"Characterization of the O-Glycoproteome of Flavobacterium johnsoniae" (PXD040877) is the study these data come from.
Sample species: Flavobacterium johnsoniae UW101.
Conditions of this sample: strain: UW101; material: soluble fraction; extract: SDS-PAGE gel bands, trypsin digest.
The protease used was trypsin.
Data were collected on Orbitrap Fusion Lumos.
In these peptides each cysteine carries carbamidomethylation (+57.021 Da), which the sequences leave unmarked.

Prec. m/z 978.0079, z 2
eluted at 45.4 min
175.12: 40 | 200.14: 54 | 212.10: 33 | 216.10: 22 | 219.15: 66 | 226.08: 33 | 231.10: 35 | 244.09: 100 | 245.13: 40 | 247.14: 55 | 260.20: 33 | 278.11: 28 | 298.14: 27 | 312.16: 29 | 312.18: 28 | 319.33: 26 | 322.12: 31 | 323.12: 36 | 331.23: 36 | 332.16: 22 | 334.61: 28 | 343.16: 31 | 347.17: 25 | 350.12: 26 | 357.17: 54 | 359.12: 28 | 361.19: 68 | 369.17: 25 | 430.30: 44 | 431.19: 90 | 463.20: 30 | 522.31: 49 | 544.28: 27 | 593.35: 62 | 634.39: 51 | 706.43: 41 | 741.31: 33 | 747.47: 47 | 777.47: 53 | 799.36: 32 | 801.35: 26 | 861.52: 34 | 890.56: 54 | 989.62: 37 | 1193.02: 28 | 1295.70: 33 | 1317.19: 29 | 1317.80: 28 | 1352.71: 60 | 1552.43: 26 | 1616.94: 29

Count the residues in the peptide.
18 residues.

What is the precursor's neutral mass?
1954.001 Da [(m/z − 1.00728) × 2].

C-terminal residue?
Lysine, symbol K.

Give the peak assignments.
216.10 = int. GSA | 219.15 = a2 | 247.14 = b2 | 260.20 = y2 | 331.23 = y3 | 343.16 = int. VNE | 357.17 = int. NEI | 361.19 = b3 | 430.30 = y4 | 634.39 = y6 | 747.47 = y7 | 861.52 = y8 | 1295.70 = y12 | 1352.71 = y13

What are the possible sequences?
- FVNEIGSAFENIGFVALK: almost certain

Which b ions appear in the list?
b2 and b3.

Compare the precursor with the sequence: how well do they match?
Calculated m/z: 978.0173; error: -9.6 ppm.

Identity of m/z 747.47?
The ion observed at m/z 747.47 is y7. It represents the last 7 residues (IGFVALK), charge 1+.